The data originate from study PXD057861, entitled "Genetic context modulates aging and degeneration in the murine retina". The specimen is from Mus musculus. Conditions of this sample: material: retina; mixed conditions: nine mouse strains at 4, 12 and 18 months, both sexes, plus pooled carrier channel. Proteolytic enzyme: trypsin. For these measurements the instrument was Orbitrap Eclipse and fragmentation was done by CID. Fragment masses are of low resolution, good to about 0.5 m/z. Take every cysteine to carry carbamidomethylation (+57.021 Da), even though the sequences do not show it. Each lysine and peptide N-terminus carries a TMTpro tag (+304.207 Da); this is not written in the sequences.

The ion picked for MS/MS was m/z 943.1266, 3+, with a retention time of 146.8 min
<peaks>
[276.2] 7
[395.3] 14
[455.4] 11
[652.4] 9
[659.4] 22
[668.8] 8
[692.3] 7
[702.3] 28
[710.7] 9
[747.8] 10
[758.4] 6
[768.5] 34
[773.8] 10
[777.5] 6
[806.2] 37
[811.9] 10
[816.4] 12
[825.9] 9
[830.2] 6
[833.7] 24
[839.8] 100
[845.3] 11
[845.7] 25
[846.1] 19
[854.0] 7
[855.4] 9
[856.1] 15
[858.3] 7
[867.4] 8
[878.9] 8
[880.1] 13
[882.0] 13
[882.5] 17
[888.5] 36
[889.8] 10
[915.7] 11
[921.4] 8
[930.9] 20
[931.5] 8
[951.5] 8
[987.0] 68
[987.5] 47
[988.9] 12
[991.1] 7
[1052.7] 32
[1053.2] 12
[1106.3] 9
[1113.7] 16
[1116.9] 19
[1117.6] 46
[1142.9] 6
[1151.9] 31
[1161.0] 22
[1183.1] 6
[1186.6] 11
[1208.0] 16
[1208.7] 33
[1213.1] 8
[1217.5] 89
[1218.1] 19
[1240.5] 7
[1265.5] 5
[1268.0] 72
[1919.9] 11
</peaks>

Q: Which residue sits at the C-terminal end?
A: Phenylalanine, written F.

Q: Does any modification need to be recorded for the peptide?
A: No modification to report.

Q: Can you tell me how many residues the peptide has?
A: Its length is 19 residues.

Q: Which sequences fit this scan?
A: DGKPFDDMDETLMESLTQF
ID confidence: very high

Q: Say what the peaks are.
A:
276.2 → y2-H2O
395.3 → y3
455.4 → b3²⁺
692.3 → b7²⁺
758.4 → b8²⁺
855.4 → y7
880.1 → b10²⁺
921.4 → b11-H2O²⁺
930.9 → b11²⁺
951.5 → y8-NH3
987.0 → b12²⁺
1052.7 → b13²⁺
1116.9 → b14²⁺
1151.9 → b15-H2O²⁺ or b15-NH3²⁺
1161.0 → b15²⁺
1208.0 → b16-H2O²⁺
1217.5 → b16²⁺
1268.0 → b17²⁺

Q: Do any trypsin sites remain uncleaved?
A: No, none.

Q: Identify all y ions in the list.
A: y3 and y7.